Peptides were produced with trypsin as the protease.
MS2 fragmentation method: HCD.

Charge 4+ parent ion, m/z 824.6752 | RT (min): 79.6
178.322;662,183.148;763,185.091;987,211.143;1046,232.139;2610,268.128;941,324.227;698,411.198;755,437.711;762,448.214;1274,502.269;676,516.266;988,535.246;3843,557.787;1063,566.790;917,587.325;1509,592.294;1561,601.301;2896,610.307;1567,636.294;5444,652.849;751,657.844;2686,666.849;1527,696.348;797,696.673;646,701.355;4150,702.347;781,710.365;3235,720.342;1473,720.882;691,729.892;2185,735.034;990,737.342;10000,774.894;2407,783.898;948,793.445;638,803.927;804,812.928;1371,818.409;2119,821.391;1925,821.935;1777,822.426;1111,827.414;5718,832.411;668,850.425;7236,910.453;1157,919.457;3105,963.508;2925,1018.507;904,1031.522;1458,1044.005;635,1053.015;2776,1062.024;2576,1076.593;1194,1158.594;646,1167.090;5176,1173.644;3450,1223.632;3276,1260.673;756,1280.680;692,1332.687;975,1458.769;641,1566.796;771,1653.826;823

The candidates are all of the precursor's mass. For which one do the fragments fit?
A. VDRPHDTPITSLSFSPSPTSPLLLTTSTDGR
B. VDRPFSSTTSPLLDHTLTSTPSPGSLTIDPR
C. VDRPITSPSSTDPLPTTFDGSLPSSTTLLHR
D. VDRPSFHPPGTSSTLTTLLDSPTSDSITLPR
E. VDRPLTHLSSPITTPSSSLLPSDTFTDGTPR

VDRPHDTPITSLSFSPSPTSPLLLTTSTDGR, labeled A. Counting the matched b and y ions gives 34 for A, 5 for B, 0 for C, 4 for D and 1 for E.

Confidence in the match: 99%
Peak identities: 232.139 = y2; 448.214 = y4; 535.246 = y5; 268.128 = y5^2; 636.294 = y6; 737.342 = y7; 850.425 = y8; 963.508 = y9; 1076.593 = y10; 1173.644 = y11; 587.325 = y11^2; 1260.673 = y12; 1458.769 = y14; 729.892 = y14^2; 821.935 = y16^2; 720.342 = b6; 821.391 = b7; 411.198 = b7^2; 1031.522 = b9; 516.266 = b9^2; 566.790 = b10^2; 610.307 = b11^2; 1332.687 = b12; 666.849 = b12^2; 710.365 = b13^2; 1566.796 = b14; 783.898 = b14^2; 1653.826 = b15; 827.414 = b15^2; 919.457 = b17^2; 1018.507 = b19^2; 1062.024 = b20^2; 1167.090 = b22^2; 1223.632 = b23^2; 832.411 = y8-H2O; 720.882 = y14-H2O^2; 812.928 = y16-H2O^2; 557.787 = b10-H2O^2; 601.301 = b11-H2O^2; 657.844 = b12-H2O^2; 701.355 = b13-H2O^2; 774.894 = b14-H2O^2; 818.409 = b15-H2O^2; 910.453 = b17-H2O^2; 1053.015 = b20-H2O^2; 183.148 = PI-CO internal; 185.091 = SP internal; 211.143 = PI internal; 324.227 = PLL internal